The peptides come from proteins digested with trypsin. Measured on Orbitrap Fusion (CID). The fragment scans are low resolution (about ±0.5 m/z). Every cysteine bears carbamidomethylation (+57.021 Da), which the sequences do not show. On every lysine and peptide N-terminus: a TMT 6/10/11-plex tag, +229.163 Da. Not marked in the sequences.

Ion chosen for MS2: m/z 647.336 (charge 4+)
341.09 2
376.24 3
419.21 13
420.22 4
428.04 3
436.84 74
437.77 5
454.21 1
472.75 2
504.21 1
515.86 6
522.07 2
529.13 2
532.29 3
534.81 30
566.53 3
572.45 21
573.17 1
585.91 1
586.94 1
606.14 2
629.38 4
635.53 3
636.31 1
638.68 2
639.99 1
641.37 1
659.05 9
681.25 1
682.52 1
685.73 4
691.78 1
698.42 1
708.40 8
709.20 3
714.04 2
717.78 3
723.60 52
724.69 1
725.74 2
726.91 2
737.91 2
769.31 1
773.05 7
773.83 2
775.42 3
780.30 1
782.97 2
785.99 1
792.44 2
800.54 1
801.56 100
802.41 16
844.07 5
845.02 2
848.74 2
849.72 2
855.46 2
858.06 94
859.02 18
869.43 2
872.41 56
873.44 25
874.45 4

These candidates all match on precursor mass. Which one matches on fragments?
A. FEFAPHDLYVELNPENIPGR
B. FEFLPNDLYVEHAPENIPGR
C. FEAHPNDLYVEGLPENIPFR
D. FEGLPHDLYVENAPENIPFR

Choice C, FEAHPNDLYVEGLPENIPFR. b and y ions matched: 2 for A, 2 for B, 16 for C and 10 for D.

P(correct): 0.99
Marked peaks:
* 801.56 = b12^2+
* 858.06 = b13^2+
* 436.84 = y7^2+
* 872.41 = y7
* 873.44 = y7 iso1
* 419.21 = y3
* 659.05 = b9^2+
* 773.05 = b11^2+
* 420.22 = y3 iso1
* 532.29 = y4
* 775.42 = y6